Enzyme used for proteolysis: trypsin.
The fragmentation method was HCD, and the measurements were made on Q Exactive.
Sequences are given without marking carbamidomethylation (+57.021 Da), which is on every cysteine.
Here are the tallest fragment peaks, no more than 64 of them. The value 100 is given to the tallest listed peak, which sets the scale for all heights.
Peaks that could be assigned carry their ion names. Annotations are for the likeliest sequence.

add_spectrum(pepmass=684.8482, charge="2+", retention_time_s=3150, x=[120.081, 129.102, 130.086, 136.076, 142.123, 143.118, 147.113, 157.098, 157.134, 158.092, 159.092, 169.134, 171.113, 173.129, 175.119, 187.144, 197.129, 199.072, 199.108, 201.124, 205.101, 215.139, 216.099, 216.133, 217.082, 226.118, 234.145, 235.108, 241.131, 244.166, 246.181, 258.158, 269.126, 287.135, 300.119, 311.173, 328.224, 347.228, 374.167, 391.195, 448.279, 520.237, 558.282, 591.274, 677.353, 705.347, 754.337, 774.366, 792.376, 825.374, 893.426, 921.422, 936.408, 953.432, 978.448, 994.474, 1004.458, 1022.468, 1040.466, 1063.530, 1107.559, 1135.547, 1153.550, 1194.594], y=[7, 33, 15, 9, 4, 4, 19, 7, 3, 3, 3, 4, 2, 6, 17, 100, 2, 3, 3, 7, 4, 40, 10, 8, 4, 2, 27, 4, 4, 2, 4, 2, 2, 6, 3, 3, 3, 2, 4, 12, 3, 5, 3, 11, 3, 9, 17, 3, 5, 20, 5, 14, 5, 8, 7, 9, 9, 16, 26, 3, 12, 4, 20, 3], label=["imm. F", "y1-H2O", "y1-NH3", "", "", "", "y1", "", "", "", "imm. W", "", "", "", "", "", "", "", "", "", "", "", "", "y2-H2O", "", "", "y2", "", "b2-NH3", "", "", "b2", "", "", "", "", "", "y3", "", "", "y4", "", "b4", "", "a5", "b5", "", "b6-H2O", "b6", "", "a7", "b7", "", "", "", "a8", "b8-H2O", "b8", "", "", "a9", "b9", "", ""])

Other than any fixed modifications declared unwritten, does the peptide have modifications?
No reportable modification.

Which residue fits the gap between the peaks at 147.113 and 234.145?
Observed 87.032, residue mass 87.032, matched to serine (S).

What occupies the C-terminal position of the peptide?
Lysine, written K.

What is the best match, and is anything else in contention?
{"TRNWFSETISK": 0.99}
Probable second peptide in the scan: TILSQAYAESER [z=2] - y1 175.119, b2 215.139, b3 328.224, y3 391.195, y4 520.237, y5 591.274, y6 754.337, y7 825.374, y8 953.432, y9 1040.466, y10 1153.550